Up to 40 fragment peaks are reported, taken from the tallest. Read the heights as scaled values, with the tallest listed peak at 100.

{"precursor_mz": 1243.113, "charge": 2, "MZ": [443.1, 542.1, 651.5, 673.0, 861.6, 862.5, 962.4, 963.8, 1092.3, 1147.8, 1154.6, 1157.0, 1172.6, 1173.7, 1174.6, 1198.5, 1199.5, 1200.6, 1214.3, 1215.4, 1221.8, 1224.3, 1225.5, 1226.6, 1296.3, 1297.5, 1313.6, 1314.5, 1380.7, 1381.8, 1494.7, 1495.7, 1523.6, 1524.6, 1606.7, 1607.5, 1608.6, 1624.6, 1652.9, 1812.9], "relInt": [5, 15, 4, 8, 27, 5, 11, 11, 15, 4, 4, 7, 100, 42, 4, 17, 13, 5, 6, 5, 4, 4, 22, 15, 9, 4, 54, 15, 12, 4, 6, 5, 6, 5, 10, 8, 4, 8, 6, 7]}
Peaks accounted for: y_5 = 651.5, y_8 = 962.4, y_10 = 1172.6, y_12 = 1380.7, y_13 = 1494.7, y_15 = 1652.9, y_16 = 1812.9, y_17^2 = 963.8, y_20^2 = 1092.3, b_6 = 673.0, b_12 = 1313.6, b_14 = 1523.6, b_15 = 1624.6, y_10-18 = 1154.6, b_4-18 = 443.1, b_5-18 = 542.1, b_11-18 = 1224.3, b_12-17 = 1296.3, b_15-18 = 1606.7, y_7 or b_16^2 = 861.6, b_11-17 or y_11-18 = 1225.5, y_10 13C = 1173.7, b_12-17 13C = 1297.5, b_12 13C = 1314.5, y_12 13C = 1381.8, b_14 13C = 1524.6, b_15-18 13C = 1607.5
Matches:
#1 (+42.01)-MEGTVLC(+57.02)SANHAPLTPISFLER (99%)
Modifications: acetylation on the N-terminus and carbamidomethylation on C7
Molecular formula: C108H173N29O34S2
Share of listed intensity explained: 82%
Cleavages seen: 10 of 21

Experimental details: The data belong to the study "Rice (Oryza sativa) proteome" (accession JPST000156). Source organism: Oryza sativa. Experimental condition: material: undifferentiated cultured cells; extract: tryptic digest. Proteins were digested with trypsin. Acquisition was done on LTQ Orbitrap. Fragment masses are of low resolution, good to about 0.5 m/z.